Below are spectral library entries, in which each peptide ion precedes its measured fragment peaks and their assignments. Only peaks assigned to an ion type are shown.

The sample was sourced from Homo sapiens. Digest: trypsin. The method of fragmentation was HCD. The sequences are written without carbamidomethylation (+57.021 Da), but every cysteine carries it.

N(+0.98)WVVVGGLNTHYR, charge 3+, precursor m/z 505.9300
110.071 ... 75 immonium H
136.076 ... 106 immonium Y
159.092 ... 142 immonium W
171.149 ... 681 int VV-28
175.119 ... 124 y1
199.144 ... 384 int VV
214.120 ... 69 int VGG
228.133 ... 96 int LN
274.119 ... 999 a2
284.103 ... 237 b2-18
302.113 ... 916 b2
338.181 ... 186 y2
401.180 ... 103 b3
430.722 ... 119 y7^2
450.721 ... 88 y8-17^2
459.234 ... 632 y8^2
475.240 ... 107 y3
500.248 ... 80 b4
508.768 ... 627 y9^2
558.299 ... 127 y10^2
576.286 ... 109 y4
607.838 ... 103 y11^2
690.326 ... 239 y5
860.443 ... 112 y7
917.458 ... 968 y8
1016.527 ... 594 y9
Confidence in the match: 0.99

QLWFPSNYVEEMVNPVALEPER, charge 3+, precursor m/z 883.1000
197.129 ... 199 int PV
201.124 ... 192 int VE-28
214.155 ... 136 a2
229.118 ... 142 int VE
242.150 ... 133 b2
259.093 ... 184 int EE
284.198 ... 141 int VAL
358.162 ... 69 int VEE
401.214 ... 379 y3
411.202 ... 137 b3-17
428.230 ... 151 b3
455.753 ... 69 y8^2
462.200 ... 129 int PSNY
530.260 ... 203 y4
561.267 ... 122 int PSNYV
575.292 ... 137 b4
643.340 ... 144 y5
690.312 ... 136 int PSNYVE
714.377 ... 394 y6
797.406 ... 238 y14-18^2
813.438 ... 188 y7
873.414 ... 122 b7
892.481 ... 372 y8-18
910.499 ... 999 y8
1019.466 ... 63 b8-17
1024.540 ... 691 y9
1036.503 ... 198 b8
1118.541 ... 120 b9-17
1123.608 ... 240 y10
1135.547 ... 109 b9
1393.644 ... 116 b11
1512.726 ... 115 y13
Confidence in the match: 0.99

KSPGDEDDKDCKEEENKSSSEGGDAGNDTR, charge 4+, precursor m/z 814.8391
216.134 ... 303 b2
276.167 ... 999 y2
514.180 ... 67 int PGDED
562.257 ... 250 y5
629.205 ... 84 int PGDEDD
633.294 ... 373 y6
723.971 ... 114 y20^3
724.301 ... 260 y20^3+i
729.308 ... 87 b7
747.821 ... 102 y15^2
761.059 ... 385 y28^4
761.309 ... 591 y28^4+i
761.562 ... 772 y28^4+2i
762.297 ... 86 y21^3
805.344 ... 293 y8
810.336 ... 357 parent-18^4
810.587 ... 604 parent-17^4
810.837 ... 458 parent-17^4+i
843.345 ... 75 y23^3
844.328 ... 132 b8
862.362 ... 400 y9
941.387 ... 93 y18^2
994.394 ... 272 b28^3
1014.421 ... 725 y28^3
1043.420 ... 134 y29^3
1165.477 ... 114 y12
Confidence in the match: 0.99